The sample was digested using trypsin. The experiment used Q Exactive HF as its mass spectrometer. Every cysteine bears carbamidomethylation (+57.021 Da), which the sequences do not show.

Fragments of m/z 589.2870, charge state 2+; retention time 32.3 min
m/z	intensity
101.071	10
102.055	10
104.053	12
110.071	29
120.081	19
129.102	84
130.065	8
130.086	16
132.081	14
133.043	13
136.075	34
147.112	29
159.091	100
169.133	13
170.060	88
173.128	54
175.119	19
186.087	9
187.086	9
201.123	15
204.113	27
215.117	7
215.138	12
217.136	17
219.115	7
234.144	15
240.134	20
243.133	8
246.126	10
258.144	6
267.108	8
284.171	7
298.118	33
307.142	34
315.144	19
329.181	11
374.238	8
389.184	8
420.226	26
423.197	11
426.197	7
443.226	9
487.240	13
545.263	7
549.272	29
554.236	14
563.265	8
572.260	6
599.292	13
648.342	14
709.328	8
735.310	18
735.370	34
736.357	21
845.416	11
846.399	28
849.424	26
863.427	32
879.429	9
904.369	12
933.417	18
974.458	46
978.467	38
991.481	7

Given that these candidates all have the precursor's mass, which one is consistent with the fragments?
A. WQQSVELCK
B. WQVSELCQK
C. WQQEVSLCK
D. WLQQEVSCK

Answer: A (WQQSVELCK).

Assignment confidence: near certain
Ions assigned: [(159.091, "imm. W"), (129.102, "y1-H2O"), (974.458, "y8-NH3"), (307.142, "y2"), (735.370, "y6"), (298.118, "b2-NH3"), (863.427, "y7"), (549.272, "y4"), (147.112, "y1"), (846.399, "y7-NH3"), (420.226, "y3"), (315.144, "b2"), (130.086, "y1-NH3"), (648.342, "y5"), (133.043, "imm. C(cam)"), (487.240, "y8-H2O++"), (845.416, "y7-H2O"), (102.055, "imm. E"), (101.071, "imm. Q"), (443.226, "int(QQSV)"), (991.481, "y8")]